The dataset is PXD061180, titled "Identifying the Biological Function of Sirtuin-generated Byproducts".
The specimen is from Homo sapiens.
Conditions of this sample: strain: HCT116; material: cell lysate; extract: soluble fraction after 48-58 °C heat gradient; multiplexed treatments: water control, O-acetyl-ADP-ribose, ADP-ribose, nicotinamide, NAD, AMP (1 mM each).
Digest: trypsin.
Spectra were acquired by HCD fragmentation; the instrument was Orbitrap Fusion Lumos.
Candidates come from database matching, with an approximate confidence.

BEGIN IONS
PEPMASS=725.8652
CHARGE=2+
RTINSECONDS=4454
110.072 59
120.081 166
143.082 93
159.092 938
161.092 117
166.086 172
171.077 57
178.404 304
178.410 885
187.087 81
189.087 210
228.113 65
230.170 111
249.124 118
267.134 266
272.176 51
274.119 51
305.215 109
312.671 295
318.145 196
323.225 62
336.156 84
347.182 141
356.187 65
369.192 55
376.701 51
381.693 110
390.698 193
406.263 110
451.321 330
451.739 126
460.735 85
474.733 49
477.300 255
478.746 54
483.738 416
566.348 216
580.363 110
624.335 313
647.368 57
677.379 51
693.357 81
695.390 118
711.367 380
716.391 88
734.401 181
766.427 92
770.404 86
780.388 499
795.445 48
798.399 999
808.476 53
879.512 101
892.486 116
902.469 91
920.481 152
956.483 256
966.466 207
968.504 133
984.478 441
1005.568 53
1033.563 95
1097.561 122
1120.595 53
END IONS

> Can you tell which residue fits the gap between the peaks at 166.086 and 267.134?
Spacing 101.048 -> threonine (T), residue mass 101.048.

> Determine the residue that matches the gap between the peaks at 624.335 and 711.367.
A residue mass of 87.032, that of serine (S), matches the observed gap of 87.032.

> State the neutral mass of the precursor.
With 1.00728 as the proton mass, (m/z − 1.00728) × 2 = 1449.716 Da.

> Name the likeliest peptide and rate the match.
1) (tmtpro)-TAM(ox)SSWLSTF - 0.99

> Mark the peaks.
166.086 [y1+], 267.134 [y2+], 406.263 [b1+], 477.300 [b2+], 624.335 [b3+], 711.367 [b4+], 798.399 [b5+], 984.478 [b6+], 1097.561 [b7+], 249.124 [y2-H2O+], 336.156 [y3-H2O+], 647.368 [b4-CH4SO+], 693.357 [b4-H2O+], 734.401 [b5-CH4SO+], 780.388 [b5-H2O+], 920.481 [b6-CH4SO+], 966.466 [b6-H2O+], 1033.563 [b7-CH4SO+], 1120.595 [b8-CH4SO+], 770.404 [a5+], 956.483 [a6+], 161.092 [int. ST-CO], 171.077 [int. ST-H2O], 189.087 [int. ST], 274.119 [int. SW], 120.081 [immonium F], 159.092 [immonium W], 305.215 [intact tag]